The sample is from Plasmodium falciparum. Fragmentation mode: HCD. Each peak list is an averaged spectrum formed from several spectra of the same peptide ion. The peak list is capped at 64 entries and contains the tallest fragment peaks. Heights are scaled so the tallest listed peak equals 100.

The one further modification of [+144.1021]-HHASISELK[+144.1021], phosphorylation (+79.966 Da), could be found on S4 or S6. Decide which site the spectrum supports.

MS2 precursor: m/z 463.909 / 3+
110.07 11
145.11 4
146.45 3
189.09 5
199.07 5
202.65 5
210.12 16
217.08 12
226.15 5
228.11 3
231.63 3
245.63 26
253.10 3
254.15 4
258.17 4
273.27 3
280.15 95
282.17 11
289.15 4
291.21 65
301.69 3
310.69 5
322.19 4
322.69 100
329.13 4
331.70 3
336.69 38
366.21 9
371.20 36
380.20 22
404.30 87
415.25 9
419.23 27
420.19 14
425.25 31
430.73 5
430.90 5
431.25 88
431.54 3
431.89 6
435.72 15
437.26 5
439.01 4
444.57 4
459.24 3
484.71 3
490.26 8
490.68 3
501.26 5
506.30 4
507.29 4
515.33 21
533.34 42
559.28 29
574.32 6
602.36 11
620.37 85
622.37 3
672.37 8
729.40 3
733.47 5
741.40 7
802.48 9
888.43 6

Position of the modification: S4. Written out: [+144.1021]-HHAS[+79.9663]ISELK[+144.1021]. The assignment to S4 agrees with y4++ at 310.69, b4++ at 329.13 and y4 at 620.37, while the assignment to S6 does not.

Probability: 99%
Peak annotations: 291.21 [y1 +K[+144.1021]], 404.30 [y2 +L], 202.65 [y2++], 533.34 [y3 +E], 620.37 [y4 +S], 310.69 [y4++], 282.17 [b1 +[+144.1021]-H], 419.23 [b2 +H], 210.12 [b2++], 490.26 [b3 +A], 245.63 [b3++], 329.13 [b4++ +S[+79.9663]], 515.33 [y3-H2O], 258.17 [y3-H2O++], 602.36 [y4-H2O], 301.69 [y4-H2O++], 802.48 [y6-H3PO4], 437.26 [y7-H3PO4++], 559.28 [b4-H3PO4], 280.15 [b4-H3PO4++], 672.37 [b5-H3PO4], 336.69 [b5-H3PO4++], 380.20 [b6-H3PO4++], 420.19 [b6-H2O++], 888.43 [b7-H3PO4], 484.71 [b7-H2O++], 501.26 [b8-H3PO4++], 431.25 [prec-H3PO4+++], 189.09 [int(SE-CO)], 199.07 [int(SE-H2O)], 217.08 [int(SE)], 110.07 [immonium H], 145.11 [whole tag]